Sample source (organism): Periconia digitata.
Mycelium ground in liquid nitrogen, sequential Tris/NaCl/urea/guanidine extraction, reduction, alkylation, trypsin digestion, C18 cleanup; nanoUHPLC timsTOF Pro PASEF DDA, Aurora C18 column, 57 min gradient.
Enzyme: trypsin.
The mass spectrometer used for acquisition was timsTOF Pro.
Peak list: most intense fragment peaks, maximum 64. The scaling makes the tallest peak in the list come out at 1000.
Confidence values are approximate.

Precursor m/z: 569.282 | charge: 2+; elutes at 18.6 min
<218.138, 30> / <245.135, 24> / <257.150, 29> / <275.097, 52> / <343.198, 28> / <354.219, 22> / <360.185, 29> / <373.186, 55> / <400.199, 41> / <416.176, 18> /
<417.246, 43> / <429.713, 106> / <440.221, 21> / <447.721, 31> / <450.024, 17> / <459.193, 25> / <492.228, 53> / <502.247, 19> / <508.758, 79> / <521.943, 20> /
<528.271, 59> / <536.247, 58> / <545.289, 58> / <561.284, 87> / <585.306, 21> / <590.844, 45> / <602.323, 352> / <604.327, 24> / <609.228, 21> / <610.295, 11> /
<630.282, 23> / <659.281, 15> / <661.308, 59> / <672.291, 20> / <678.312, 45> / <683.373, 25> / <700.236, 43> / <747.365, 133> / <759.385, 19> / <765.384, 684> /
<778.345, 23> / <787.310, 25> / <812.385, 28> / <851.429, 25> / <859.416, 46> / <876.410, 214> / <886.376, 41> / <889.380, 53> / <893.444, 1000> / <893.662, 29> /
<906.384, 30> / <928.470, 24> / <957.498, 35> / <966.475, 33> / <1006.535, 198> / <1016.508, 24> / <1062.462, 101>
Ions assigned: 417.246 is y3 +ELR, 602.323 is y5 +GQ, 765.384 is y6 +Y, 893.444 is y7 +Q, 1006.535 is y8 +I, 245.135 is b2 +MI, 373.186 is b3 +Q, 536.247 is b4 +Y, 528.271 is y4-NH3, 585.306 is y5-NH3, 747.365 is y6-H2O, 876.410 is y7-NH3
Top candidate: MIQYGQELR
ID confidence: very strong
Modified residues: none; Calculated monoisotopic mass: 1136.5648 Da; Explained intensity: 64%; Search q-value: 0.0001; Protein: Protein SSH4 (PDIGIT_LOCUS12940, A0A9W4URR2); Residues: 576-584; Organism: Periconia digitata; Measured neutral mass: 1136.549 Da